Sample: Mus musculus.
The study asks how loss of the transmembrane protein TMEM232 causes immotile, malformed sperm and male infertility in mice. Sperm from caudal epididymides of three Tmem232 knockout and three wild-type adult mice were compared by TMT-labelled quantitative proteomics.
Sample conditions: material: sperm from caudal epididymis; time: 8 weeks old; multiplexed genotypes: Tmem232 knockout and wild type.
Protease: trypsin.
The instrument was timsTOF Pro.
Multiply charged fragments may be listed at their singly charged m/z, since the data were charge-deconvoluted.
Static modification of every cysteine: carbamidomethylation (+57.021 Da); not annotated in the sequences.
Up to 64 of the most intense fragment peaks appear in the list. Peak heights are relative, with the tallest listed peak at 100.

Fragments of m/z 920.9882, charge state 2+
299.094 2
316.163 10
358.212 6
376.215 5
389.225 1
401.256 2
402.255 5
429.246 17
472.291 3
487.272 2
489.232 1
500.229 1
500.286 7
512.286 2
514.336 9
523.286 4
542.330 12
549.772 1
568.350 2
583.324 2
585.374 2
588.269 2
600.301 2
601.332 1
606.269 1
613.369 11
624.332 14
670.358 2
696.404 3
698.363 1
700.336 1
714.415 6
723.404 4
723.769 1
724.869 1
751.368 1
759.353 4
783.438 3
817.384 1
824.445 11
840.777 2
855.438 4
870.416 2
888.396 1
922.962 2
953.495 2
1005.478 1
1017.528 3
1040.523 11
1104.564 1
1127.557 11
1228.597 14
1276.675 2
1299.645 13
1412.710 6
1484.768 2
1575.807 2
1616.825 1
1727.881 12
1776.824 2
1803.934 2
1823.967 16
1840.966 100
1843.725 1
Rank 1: LPFALATSSETVTFQTK (prob. 99%)
Chemical formula: C84H133N19O27 | Calculated mass: 1839.9618 Da | Precursor error: +0.0 ppm | Matched intensity: 81% | Bonds covered: 13 of 16 | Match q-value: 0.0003 | Observed mass: 1839.962 Da
Identified fragments:
  316.163 int(PFA)
  358.212 b3
  376.215 y3
  401.256 a4
  429.246 b4
  500.286 int(PFALA)
  514.336 a5
  523.286 y4
  542.330 b5
  585.374 a6
  601.332 int(PFALAT)
  613.369 b6
  624.332 y5
  696.404 b7-H2O
  698.363 y13-NH3++
  714.415 b7
  723.404 y6
  783.438 b8-H2O
  824.445 y7
  855.438 y16-H2O++
  953.495 y8
  1017.528 b10
  1040.523 y9
  1127.557 y10
  1228.597 y11
  1299.645 y12
  1412.710 y13
  1575.807 b15-H2O
  1727.881 y16
  1840.966 precursor